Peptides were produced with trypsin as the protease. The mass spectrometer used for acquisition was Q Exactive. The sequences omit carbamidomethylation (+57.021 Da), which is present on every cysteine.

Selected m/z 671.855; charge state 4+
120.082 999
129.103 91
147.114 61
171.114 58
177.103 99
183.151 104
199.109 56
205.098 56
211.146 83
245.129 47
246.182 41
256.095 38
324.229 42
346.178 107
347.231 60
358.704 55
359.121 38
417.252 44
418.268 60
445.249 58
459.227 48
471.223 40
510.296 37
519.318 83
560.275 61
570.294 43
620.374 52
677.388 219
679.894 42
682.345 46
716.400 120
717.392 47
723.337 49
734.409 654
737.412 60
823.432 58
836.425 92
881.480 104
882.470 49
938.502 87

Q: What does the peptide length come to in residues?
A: It contains 26 residues.

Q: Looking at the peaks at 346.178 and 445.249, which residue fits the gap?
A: Observed 99.071, residue mass 99.068, matched to valine (V).

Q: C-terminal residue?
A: Lysine, i.e. K.

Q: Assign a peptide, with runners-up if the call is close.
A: TPFVDYLKPIIADGDTGFGGTTATVK (near certain, 99%)

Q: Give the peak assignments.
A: y1 = 147.114, y2 = 246.182, y3 = 347.231, y4 = 418.268, y5 = 519.318, y7 = 677.388, y8 = 734.409, y9 = 881.480, y10 = 938.502, b2 = 199.109, b3 = 346.178, b4 = 445.249, b5 = 560.275, b6 = 723.337, b7 = 836.425, b12^2 = 679.894, b13^2 = 737.412, b15^2 = 823.432, y1-18 = 129.103, y8-18 = 716.400, y8-18^2 = 358.704, a2 = 171.114, a4 = 417.252, int GF-28 = 177.103, int PI-28 = 183.151, int GF = 205.098, int PI = 211.146, int PF = 245.129, int PII = 324.229, int ADGD = 359.121, int PFVD = 459.227, int PIIAD = 510.296, F immonium = 120.082

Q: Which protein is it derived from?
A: Isocitrate lyase (ICL, P28297), residues 163 to 188 (not unique: other genes encoding it, 1).

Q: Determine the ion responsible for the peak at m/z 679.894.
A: Ion b12^2 is the peak at m/z 679.894: the first 12 residues (TPFVDYLKPIIA), charge 2+.

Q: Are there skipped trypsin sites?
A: There are none.

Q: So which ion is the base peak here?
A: The identity of the m/z 120.082 peak is F immonium: the immonium ion of phenylalanine.